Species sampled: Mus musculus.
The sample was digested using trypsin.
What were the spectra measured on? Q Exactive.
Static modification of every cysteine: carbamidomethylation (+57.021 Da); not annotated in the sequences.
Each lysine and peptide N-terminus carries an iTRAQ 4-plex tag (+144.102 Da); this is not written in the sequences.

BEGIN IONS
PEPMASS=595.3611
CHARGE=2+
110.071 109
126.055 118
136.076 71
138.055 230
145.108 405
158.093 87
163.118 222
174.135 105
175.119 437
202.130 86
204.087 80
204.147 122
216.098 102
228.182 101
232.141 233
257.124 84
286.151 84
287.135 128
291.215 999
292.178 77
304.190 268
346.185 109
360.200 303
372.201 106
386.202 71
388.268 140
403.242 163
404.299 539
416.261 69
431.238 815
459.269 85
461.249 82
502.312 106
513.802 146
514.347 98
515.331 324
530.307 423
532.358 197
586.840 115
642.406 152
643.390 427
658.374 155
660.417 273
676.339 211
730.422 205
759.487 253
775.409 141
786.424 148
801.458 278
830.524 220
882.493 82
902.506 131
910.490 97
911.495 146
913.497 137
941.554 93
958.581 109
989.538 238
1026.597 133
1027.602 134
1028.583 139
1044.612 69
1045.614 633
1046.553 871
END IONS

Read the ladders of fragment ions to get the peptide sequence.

For the precursor at m/z 595.3611 in charge state 2+, the neutral mass is 1188.708 Da.

The y series is read from the C-terminus and starts from water plus a proton (19.018):
y1 291.215: +272.197 = K(+144.10)
y2 404.299: +113.084 = L/I
y3 532.358: +128.059 = Q
y4 660.417: +128.059 = Q
y5 759.487: +99.070 = V
y6 830.524: +71.037 = A
y7 958.581: +128.057 = Q
Last y ion to MH+: 231.13 = S with the terminal +144.10

b series, read from the N-terminus, starting from a proton (1.007):
b1 232.141: +231.134 = S with the terminal +144.10
b2 360.200: +128.059 = Q
b3 431.238: +71.038 = A
b4 530.307: +99.069 = V
b6 786.424: +256.117 = possibly Q + Q
Last b -> MH+ - H2O (whole peptide): 385.28 = a gap (could be K(+144.10) + L/I, in either order)

The peptide in the match is SQAVQQLK, at 1188.707 Da by calculation. Caveat: nothing in these steps tells L from I.

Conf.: 0.99
Identified fragments: y1 291.22 | b3 431.24 | y2 404.30 | y4-NH3 643.39 | b4 530.31 | tag ion 145.11 | y3-NH3 515.33 | b2 360.20 | y4 660.42 | y5 759.49 | b1 232.14 | y6 830.52 | y3 532.36 | a3 403.24 | y4-H2O 642.41 | b6 786.42 | a1 204.15 | y7 958.58 | a4 502.31 | y3-H2O 514.35 | y7-NH3 941.55 | internal QQ 257.12